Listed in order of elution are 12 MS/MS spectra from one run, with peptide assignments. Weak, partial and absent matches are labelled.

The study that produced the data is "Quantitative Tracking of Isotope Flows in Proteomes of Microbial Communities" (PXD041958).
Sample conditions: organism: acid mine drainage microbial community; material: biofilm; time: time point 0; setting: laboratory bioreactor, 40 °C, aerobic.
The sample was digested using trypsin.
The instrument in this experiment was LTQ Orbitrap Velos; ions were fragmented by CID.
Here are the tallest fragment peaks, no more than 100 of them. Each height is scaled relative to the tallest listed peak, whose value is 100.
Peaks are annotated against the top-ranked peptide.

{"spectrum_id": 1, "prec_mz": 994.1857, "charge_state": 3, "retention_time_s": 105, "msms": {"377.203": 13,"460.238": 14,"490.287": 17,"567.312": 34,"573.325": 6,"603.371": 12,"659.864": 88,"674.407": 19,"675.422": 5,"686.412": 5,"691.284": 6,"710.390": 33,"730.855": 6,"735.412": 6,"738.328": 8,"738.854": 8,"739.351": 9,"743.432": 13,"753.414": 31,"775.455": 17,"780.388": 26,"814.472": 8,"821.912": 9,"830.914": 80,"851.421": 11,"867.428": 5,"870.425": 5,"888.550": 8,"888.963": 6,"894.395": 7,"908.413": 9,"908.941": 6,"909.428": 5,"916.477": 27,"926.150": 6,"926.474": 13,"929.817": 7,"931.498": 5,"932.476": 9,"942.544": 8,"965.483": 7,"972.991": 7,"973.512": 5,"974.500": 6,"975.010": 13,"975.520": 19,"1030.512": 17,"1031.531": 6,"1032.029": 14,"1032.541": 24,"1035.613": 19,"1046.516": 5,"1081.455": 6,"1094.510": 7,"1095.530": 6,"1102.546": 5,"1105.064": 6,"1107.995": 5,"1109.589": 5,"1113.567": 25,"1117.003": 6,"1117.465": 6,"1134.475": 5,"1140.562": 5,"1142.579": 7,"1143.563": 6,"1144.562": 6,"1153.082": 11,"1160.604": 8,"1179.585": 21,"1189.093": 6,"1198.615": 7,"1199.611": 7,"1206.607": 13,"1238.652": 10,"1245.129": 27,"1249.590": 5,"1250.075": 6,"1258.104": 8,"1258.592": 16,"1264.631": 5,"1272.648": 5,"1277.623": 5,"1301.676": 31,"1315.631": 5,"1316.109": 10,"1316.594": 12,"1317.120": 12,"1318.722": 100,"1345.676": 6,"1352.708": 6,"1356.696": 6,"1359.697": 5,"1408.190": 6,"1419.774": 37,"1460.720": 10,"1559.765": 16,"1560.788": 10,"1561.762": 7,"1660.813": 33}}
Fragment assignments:
y3	377.203
y4	490.287
y5	603.371
y6	674.407
y7	775.455
y8	888.550
y9	1035.613
y12	1318.722
y12++	659.864
y13	1419.774
y13++	710.390
y18++	975.010
y19++	1032.029
y20++	1113.567
y22++	1206.607
b6	567.312
b8	753.414
b9	916.477
b10	1030.512
b12	1198.615
b13	1345.676
b14	1460.720
b15	1559.765
b16	1660.813
y20-NH3++	1105.064
b8-H2O	735.412
y18++ 13C	975.520
b12 13C	1199.611
Ranking: {"IAPEGVSVYNPAFDVTPGEFITAIITEK selected as M+2": "99%"}

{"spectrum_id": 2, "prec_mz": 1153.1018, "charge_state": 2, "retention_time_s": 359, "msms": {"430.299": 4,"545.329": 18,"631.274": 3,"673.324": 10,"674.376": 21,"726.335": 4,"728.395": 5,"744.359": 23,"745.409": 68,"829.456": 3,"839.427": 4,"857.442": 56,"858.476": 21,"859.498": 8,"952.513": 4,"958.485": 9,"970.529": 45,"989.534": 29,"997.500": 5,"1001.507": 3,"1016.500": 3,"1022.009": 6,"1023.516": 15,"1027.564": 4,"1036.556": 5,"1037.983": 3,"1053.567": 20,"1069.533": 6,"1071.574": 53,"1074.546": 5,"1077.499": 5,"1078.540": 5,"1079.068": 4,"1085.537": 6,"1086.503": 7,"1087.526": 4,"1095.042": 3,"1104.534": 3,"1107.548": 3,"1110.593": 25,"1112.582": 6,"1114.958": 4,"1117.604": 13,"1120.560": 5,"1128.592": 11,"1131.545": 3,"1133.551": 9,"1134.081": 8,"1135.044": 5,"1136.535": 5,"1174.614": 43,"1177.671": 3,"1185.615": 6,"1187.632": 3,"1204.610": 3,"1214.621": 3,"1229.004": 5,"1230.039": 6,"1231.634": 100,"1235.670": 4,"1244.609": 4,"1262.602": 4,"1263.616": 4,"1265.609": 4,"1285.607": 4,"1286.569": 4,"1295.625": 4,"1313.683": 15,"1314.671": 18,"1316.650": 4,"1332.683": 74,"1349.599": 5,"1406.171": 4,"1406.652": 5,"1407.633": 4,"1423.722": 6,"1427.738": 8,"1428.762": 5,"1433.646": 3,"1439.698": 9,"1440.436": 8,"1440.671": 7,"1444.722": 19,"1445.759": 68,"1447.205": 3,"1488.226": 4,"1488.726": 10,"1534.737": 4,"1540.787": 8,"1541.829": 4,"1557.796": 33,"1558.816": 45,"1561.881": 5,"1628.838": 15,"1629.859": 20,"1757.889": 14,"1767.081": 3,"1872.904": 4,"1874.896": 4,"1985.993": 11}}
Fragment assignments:
y4	430.299
y5	545.329
y6	674.376
y7	745.409
y9	989.534
y10	1117.604
y11	1174.614
y12	1231.634
y13	1332.683
y14	1445.759
b6	673.324
b7	744.359
b8	857.442
b9	970.529
b10	1071.574
b11	1128.592
b12	1185.615
b13	1313.683
b14	1444.722
b15	1557.796
b16	1628.838
b17	1757.889
b18	1872.904
b19	1985.993
y12-NH3	1214.621
y13-H2O	1314.671
y14-H2O	1427.738
y15-NH3	1541.829
b8-H2O	839.427
b9-H2O	952.513
b10-H2O	1053.567
b11-H2O	1110.593
b15-NH3	1540.787
Ranking: {"AMLEDIAILTGGQMIAEDLGLK selected as M+3": "90%"}

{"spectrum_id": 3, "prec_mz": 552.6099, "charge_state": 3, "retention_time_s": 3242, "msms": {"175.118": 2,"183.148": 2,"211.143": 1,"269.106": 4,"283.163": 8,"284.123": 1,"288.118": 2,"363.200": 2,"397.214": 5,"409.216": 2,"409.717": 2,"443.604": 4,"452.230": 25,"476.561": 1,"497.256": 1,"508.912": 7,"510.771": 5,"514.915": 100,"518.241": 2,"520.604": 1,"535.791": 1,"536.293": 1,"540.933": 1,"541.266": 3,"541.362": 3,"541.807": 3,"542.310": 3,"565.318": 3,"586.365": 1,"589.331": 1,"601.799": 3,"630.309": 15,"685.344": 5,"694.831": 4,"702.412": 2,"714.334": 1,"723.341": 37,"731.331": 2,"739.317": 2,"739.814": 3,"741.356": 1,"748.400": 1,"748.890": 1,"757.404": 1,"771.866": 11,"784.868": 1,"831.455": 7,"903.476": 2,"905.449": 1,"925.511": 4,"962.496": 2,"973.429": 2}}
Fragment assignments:
y1	175.118
y7++	409.717
y11++	601.799
y12++	630.309
y13++	694.831
y14++	723.341
y15++	771.866
y15+++	514.915
b2	211.143
b15++	741.356
y14-H2O++	714.334
a2	183.148
PGE internal	284.123
EGT internal	288.118
Ranking: {"LPGEGTGPEICEAARR": "90%"}

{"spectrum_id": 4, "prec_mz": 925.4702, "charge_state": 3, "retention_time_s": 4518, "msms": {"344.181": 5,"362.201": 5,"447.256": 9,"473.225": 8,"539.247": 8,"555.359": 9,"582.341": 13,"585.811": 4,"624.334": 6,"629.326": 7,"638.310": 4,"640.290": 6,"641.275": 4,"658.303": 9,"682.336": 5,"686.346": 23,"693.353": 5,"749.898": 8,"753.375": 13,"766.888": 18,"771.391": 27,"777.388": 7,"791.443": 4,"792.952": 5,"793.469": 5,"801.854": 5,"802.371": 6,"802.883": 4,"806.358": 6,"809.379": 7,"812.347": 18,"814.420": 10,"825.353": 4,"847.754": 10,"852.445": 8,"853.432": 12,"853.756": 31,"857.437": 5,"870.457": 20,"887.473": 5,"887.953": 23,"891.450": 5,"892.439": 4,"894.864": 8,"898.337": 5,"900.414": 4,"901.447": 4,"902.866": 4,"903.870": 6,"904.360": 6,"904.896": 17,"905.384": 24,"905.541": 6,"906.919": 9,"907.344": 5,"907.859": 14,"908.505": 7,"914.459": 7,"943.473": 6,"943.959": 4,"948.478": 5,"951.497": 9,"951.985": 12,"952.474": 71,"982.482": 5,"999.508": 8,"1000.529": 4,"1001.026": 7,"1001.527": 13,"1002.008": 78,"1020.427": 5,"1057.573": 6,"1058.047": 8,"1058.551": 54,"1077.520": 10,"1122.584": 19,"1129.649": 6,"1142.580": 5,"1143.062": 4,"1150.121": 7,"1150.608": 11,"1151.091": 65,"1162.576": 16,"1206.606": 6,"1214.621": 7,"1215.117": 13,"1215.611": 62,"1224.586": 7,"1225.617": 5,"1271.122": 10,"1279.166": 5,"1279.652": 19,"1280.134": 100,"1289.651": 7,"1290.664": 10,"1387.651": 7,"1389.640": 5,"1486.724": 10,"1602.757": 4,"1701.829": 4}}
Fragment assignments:
y17++	887.473
y18++	951.985
y19++	1001.527
y20++	1058.047
y22++	1150.608
y23++	1215.117
y24++	1279.652
b3	344.181
b4	473.225
b6	658.303
b7	771.391
b8	870.457
b9	999.508
b22++	1142.580
y18-NH3++	943.473
y23-NH3++	1206.606
y24-NH3++	1271.122
b6-H2O	640.290
b6-NH3	641.275
b7-H2O	753.375
b8-H2O	852.445
b8-NH3	853.432
b9-NH3	982.482
y20++ 13C	1058.551
y23++ 13C	1215.611
Ranking: {"TLEEGQLVEFEIQSGAKGPQAAN(deam)VQK selected as M+2": "50%", "TLEEGQLVEFEIQSGAKGPQAANVQ(deam)K selected as M+2": "15%", "TLEEGQLVEFEIQ(deam)SGAKGPQAANVQK selected as M+2": "10%", "TLEEGQLVEFEIQSGAKGPQ(deam)AANVQK selected as M+2": "5%"}

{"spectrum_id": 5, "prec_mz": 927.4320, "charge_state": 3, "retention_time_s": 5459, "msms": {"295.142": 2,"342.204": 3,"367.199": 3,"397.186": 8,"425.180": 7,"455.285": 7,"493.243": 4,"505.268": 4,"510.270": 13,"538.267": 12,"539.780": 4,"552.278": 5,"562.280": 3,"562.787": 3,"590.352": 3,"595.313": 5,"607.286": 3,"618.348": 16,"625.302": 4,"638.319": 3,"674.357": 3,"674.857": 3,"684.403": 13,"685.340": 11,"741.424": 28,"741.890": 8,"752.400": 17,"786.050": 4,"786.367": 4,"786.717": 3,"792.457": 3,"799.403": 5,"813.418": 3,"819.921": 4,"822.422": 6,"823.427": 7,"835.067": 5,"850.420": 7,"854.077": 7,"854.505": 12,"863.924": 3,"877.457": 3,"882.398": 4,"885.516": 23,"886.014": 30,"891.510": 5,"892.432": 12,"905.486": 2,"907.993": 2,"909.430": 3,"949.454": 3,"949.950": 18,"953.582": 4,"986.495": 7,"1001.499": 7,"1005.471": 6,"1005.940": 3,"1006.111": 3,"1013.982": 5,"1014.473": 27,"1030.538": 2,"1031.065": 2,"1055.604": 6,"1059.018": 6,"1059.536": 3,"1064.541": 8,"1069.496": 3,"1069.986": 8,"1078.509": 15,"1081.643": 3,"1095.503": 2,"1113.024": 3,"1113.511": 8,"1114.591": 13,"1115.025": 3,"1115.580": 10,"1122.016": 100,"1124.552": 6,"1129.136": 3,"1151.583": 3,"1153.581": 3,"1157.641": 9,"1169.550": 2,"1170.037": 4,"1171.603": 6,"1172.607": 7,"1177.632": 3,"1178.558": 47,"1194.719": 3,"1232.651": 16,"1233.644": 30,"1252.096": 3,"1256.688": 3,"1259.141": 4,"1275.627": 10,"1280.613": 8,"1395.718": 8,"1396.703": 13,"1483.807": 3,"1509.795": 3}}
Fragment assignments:
y6	552.278
y9	823.427
y10	986.495
y11++	562.280
y13++	685.340
y14++	741.890
y15++	799.403
y16++	863.924
y17++	892.432
y18++	949.950
y19++	1014.473
y20++	1078.509
y21++	1122.016
y22++	1178.558
y23++	1252.096
y23+++	835.067
y24++	1280.613
y24+++	854.077
b4	425.180
b5	538.267
b6	625.302
b8	882.398
y19-H2O++	1005.471
y20-H2O++	1069.496
y20-NH3++	1069.986
y21-H2O++	1113.024
y21-NH3++	1113.511
y22-H2O++	1169.550
y22-NH3++	1170.037
b6-H2O	607.286
a4	397.186
a5	510.270
y11++ 13C	562.787
Ranking: {"GYGFISQEN(deam)GEDIFVHYSAIGGSGFK": "98%"}

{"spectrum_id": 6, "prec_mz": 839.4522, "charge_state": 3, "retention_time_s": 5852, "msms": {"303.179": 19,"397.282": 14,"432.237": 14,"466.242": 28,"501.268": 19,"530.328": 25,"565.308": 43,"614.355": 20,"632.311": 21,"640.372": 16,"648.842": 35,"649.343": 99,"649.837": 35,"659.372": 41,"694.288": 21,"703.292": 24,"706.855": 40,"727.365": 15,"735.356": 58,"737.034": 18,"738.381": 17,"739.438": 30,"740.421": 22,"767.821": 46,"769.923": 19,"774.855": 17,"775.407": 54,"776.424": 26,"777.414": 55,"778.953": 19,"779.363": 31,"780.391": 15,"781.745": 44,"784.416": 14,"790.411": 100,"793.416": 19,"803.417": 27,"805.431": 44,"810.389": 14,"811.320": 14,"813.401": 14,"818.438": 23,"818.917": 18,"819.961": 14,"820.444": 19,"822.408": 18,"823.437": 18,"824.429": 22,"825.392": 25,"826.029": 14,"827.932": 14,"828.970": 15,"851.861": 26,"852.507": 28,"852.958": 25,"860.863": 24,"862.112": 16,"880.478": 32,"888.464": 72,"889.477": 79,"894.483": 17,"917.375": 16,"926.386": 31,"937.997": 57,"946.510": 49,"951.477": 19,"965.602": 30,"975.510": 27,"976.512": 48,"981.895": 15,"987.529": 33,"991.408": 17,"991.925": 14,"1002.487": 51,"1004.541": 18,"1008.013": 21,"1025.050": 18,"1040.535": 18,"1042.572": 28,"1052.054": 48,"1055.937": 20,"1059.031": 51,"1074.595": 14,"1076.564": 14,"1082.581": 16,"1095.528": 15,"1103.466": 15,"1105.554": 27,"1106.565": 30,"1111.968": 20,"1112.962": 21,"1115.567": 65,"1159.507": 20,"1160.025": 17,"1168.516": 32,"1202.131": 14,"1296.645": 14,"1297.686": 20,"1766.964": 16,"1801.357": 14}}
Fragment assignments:
y3	303.179
y4	466.242
y5	565.308
y9	946.510
y15++	774.855
y22++	1115.567
b7	640.372
b8	739.438
b9	852.507
b10	965.602
y16-H2O++	822.408
y22-H2O++	1106.565
Ranking: {"IVAADAVVILDDDASVNPAVVYGAR selected as M+3": "75%"}

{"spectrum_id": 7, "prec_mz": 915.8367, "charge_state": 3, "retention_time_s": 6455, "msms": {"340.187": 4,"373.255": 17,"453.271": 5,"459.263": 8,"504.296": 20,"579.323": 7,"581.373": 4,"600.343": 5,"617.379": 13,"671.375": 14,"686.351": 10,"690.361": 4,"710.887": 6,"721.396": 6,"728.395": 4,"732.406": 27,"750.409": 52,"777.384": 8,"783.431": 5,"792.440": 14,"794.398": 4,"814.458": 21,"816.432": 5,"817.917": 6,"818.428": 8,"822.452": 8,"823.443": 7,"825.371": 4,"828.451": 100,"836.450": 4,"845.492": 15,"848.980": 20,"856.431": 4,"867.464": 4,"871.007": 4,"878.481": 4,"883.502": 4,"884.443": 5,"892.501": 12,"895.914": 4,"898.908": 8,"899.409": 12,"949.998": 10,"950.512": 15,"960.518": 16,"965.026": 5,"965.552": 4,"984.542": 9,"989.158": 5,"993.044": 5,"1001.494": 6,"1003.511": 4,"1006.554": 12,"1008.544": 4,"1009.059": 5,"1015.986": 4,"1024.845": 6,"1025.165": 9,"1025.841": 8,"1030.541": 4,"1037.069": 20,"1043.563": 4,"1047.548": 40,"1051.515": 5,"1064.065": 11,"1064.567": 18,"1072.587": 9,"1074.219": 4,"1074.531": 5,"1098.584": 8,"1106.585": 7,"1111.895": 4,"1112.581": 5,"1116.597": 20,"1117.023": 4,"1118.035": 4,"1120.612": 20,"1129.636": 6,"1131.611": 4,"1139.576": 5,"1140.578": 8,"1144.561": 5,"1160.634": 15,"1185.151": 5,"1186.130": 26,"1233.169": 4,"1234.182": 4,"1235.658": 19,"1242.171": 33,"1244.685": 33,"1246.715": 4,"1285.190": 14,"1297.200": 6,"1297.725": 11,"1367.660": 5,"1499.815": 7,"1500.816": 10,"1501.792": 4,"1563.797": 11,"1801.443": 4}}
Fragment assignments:
y3	373.255
y4	504.296
y5	617.379
y6	732.406
y7	845.492
y8	960.518
y9	1047.548
y10	1160.634
y13	1499.815
y13++	750.409
y14++	814.458
y15++	871.007
y17++	965.026
y18++	1008.544
y19++	1037.069
y20++	1072.587
y23++	1242.171
b5	600.343
b6	671.375
b7	728.395
b10	1003.511
b11	1116.597
b12	1244.685
b15++	792.440
b16++	848.980
b17++	892.501
b18++	949.998
b19++	1006.554
b20++	1064.065
b21++	1120.612
b22++	1186.130
b23++	1235.658
b24++	1285.190
y7-NH3	828.451
y22-NH3++	1185.151
y23-H2O++	1233.169
b9-H2O	884.443
b11-H2O	1098.584
b15-H2O++	783.431
b17-H2O++	883.502
PEL internal	340.187
PEII internal	453.271
b20++ 13C	1064.567
y13 13C	1500.816
Ranking: {"LFPELAGSSTLKPEIISDLDLMVVR selected as M+2": "99%"}

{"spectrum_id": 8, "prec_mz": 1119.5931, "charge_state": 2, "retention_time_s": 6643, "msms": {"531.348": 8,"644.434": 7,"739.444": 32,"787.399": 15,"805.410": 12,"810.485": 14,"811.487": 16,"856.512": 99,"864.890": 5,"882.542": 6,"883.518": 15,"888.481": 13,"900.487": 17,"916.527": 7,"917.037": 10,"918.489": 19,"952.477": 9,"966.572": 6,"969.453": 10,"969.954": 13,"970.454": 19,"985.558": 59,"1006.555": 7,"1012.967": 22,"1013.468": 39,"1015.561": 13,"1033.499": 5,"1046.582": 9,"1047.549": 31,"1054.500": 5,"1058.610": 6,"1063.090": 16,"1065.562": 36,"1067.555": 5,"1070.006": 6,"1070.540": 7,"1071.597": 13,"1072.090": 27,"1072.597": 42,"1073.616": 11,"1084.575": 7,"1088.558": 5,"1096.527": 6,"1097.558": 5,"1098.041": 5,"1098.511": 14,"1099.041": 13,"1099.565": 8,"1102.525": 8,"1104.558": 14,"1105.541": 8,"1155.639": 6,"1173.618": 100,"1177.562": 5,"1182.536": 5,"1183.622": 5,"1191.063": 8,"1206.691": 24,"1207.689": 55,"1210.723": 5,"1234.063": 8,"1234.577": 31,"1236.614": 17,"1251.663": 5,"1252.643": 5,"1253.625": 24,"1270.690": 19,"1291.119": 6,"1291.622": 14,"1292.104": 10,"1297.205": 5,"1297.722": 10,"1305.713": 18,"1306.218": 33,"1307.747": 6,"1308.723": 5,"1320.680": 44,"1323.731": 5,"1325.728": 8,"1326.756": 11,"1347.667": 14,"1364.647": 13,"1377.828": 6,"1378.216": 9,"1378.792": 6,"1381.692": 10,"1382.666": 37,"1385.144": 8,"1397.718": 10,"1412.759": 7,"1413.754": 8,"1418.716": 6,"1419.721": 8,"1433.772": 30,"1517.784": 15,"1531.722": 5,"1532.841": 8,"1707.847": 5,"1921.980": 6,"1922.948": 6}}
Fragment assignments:
y5	531.348
y6	644.434
y8	856.512
y9	985.558
y11	1173.618
y12	1320.680
y13	1433.772
y14	1532.841
b8	805.410
b9	918.489
b10	1065.562
b12	1253.625
b13	1382.666
b18	1921.980
y10-NH3	1099.565
b8-H2O	787.399
b9-H2O	900.487
b10-H2O	1047.549
b13-H2O	1364.647
Ranking: {"LTYGAAQ(deam)VLFGMEPDLTLLGK": "85%"}

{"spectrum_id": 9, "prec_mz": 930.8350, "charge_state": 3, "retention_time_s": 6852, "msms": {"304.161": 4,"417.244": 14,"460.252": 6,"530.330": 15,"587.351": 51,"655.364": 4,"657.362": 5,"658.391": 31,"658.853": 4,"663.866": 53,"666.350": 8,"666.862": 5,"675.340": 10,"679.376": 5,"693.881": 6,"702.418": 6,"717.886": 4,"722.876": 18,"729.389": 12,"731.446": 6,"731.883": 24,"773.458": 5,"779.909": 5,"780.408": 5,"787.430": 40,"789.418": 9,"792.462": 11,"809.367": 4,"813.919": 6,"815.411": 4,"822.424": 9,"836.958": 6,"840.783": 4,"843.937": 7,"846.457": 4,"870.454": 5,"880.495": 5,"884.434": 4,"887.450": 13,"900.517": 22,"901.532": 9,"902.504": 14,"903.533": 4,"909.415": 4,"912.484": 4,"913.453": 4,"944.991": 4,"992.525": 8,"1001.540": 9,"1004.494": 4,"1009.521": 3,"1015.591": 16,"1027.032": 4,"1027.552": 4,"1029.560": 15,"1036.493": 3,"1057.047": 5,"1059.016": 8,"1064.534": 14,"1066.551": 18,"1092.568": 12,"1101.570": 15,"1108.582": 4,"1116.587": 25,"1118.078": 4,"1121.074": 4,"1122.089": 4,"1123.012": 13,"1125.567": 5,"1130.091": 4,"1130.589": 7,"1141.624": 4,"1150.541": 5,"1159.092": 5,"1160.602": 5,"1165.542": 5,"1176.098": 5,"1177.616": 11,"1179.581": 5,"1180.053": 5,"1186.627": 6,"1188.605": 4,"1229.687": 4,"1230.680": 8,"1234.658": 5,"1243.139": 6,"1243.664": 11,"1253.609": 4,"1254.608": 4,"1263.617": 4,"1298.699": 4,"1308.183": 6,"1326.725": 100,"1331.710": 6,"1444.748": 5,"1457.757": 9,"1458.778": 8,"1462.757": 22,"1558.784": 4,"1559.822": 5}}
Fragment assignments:
y2	304.161
y3	417.244
y4	530.330
y5	587.351
y6	658.391
y7	787.430
y8	900.517
y9	1029.560
y10	1116.587
y11	1229.687
y12	1326.725
y12++	663.866
y13	1457.757
y13++	729.389
y14++	779.909
y16++	843.937
y17++	887.450
b6	702.418
b7	773.458
b8	902.504
b9	1015.591
b12	1230.680
b13	1331.710
b14	1462.757
b14++	731.883
b15	1559.822
b15++	780.408
b16++	836.958
b18++	944.991
b19++	1001.540
b21++	1101.570
b22++	1130.091
b23++	1186.627
y12-NH3++	655.364
y21-H2O++	1108.582
b11-H2O	1141.624
b13-H2O++	657.362
b14-H2O	1444.748
b14-H2O++	722.876
b19-H2O++	992.525
b20-H2O++	1057.047
b21-H2O++	1092.568
b22-H2O++	1121.074
b23-H2O++	1177.616
b24-NH3++	1234.658
b25-H2O++	1298.699
b22++ 13C	1130.589
Ranking: {"LLKEAFAEISGATMPLSQ(deam)IEAGLLER selected as M+2": "90%"}

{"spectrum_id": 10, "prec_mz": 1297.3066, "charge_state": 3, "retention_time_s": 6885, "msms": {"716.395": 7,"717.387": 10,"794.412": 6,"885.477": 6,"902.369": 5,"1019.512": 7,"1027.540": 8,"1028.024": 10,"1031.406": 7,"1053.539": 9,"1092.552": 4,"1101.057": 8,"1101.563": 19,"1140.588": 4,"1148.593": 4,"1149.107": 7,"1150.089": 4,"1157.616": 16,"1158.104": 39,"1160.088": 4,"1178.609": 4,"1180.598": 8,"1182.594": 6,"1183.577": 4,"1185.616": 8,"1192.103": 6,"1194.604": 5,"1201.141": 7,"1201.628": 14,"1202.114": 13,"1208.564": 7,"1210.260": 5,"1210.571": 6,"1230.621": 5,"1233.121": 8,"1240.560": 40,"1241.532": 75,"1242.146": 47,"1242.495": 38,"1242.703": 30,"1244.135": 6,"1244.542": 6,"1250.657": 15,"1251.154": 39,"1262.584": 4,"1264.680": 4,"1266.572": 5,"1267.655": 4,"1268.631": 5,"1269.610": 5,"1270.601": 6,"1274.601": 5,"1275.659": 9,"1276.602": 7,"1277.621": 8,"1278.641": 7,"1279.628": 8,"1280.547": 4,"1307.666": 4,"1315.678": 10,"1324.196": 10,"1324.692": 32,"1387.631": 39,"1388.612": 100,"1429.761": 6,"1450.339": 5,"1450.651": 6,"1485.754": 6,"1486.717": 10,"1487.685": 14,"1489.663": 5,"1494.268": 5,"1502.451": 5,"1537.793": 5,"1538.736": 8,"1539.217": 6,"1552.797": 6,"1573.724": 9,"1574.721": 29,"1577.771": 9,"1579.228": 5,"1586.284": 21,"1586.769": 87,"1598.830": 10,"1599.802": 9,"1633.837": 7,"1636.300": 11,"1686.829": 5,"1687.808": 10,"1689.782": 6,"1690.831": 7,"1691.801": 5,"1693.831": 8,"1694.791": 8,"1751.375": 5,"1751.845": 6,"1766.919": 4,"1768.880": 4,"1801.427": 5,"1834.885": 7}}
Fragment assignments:
y7	902.369
y8	1031.406
y10	1241.532
y11	1388.612
y12	1487.685
y13	1574.721
y14	1687.808
y15	1834.885
y28++	1586.769
y29++	1636.300
y30++	1693.831
b6	716.395
b19++	1027.540
b20++	1101.057
b21++	1157.616
b22++	1201.141
b23++	1250.657
b24++	1324.196
y28-H2O++	1577.771
b20-NH3++	1092.552
b21-H2O++	1148.593
b21-NH3++	1149.107
b22-H2O++	1192.103
b23-NH3++	1242.146
b24-NH3++	1315.678
b20++ 13C	1101.563
b23++ 13C	1251.154
b24++ 13C	1324.692
Ranking: {"FLQLDVPPSLREDSGLQSAFLSVFPIEDYN(deam)GNYR selected as M+2": "75%", "FLQLDVPPSLREDSGLQSAFLSVFPIEDYNGN(deam)YR selected as M+2": "10%"}

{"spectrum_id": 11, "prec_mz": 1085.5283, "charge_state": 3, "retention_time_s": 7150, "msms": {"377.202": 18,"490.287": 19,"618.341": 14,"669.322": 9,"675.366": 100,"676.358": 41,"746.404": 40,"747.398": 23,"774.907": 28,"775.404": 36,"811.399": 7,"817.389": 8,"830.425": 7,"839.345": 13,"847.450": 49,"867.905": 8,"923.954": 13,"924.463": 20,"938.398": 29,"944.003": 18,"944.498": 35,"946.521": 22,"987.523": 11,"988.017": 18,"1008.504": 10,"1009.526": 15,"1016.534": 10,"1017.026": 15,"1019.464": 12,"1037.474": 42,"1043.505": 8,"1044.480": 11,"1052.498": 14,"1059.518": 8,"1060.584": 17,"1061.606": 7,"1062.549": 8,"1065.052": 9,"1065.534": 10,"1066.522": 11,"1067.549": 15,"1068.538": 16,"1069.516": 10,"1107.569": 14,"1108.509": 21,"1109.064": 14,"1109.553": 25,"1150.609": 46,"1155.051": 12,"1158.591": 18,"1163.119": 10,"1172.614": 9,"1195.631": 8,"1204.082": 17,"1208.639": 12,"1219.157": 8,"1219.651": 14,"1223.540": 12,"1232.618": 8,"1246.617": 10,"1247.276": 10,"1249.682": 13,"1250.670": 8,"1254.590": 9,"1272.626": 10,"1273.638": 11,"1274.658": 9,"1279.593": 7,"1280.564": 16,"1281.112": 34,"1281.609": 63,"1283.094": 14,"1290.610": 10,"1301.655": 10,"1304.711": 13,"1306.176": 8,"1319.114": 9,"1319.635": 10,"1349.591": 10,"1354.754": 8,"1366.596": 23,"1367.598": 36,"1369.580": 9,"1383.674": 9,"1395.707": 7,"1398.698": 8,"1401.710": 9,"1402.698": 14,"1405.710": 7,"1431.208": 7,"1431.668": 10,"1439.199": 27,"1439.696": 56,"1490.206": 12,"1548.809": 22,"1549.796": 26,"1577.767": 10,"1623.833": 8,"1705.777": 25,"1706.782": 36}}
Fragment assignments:
y3	377.202
y4	490.287
y5	618.341
y6	675.366
y7	746.404
y22++	1109.553
y24++	1208.639
y25++	1301.655
b7	839.345
b8	938.398
b9	1037.474
y10-NH3	1062.549
b9-H2O	1019.464
Ranking: {"TSGEMFWVVSNGSPLQPAMVGFVSAGQITEK": "85%"}

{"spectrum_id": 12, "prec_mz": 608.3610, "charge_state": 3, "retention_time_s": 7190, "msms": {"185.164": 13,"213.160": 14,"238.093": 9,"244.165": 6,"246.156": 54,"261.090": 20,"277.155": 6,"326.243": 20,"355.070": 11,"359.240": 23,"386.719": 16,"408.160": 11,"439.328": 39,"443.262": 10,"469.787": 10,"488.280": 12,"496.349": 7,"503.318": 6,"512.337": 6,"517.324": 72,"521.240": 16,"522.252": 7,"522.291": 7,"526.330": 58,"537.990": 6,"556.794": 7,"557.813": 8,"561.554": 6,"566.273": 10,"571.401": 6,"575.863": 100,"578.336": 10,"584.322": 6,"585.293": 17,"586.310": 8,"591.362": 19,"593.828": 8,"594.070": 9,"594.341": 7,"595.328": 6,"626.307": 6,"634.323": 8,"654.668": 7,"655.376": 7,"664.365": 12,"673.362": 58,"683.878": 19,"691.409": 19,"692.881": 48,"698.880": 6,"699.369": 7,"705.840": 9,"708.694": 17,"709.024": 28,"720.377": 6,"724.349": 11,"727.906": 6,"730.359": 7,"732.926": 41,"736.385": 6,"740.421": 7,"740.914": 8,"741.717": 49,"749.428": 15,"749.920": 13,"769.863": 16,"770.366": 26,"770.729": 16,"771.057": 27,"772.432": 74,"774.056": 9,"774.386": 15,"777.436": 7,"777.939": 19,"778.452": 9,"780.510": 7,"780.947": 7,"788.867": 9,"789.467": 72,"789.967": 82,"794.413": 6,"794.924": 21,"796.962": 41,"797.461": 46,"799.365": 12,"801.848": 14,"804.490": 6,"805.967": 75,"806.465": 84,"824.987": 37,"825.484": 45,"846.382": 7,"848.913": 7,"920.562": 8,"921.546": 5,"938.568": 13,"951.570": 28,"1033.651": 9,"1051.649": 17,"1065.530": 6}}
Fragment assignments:
y2	246.156
y3	359.240
y4	488.280
y6	673.362
y7	772.432
y7++	386.719
y8++	443.262
y10++	522.291
y11++	557.813
y14++	664.365
y15++	692.881
y16++	749.428
y17++	805.967
b2	213.160
b3	326.243
b4	439.328
b5	496.349
b11	938.568
b12	1051.649
y5-NH3	585.293
y15-H2O++	683.878
y16-H2O++	740.421
y16-NH3++	740.914
y17-H2O++	796.962
b11-H2O	920.562
a2	185.164
y17-H2O++ 13C	797.461
y17++ 13C	806.465
Ranking: {"IVILGGGVAGTIVANQ(deam)LAR": "98%"}